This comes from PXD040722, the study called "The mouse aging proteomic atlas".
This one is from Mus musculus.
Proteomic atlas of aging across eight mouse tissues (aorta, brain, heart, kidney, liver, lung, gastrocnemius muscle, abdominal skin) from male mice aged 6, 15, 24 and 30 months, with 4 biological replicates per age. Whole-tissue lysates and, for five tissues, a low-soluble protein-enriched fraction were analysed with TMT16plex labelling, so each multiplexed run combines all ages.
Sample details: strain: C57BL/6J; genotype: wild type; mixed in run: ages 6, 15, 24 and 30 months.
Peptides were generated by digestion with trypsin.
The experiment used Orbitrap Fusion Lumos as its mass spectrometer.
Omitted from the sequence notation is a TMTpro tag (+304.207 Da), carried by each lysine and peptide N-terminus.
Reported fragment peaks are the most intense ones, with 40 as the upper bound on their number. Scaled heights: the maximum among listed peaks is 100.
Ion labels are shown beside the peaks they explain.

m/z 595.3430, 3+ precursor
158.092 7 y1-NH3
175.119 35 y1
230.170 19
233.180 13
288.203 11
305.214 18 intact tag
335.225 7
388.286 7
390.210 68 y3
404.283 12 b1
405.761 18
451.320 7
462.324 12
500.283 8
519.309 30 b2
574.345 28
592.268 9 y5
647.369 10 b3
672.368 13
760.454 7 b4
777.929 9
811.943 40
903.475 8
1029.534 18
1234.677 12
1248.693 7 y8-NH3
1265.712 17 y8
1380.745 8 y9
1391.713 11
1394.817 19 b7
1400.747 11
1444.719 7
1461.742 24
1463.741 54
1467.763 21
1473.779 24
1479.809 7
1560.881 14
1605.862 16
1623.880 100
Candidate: VDQLKSDQSR
Chance of being right: 0.99
Chemical formula: C63[13C]14H132N18[15N]4O25
Error: -0.7 ppm
Backbone bonds with an ion: 7 of 9
Source protein: Keratin, type II cytoskeletal 1 (KRT1, P04264)
Protein's organism: Homo sapiens
Measured neutral mass: 1783.007 Da
Order taken from the database: S6-D7, Q8-S9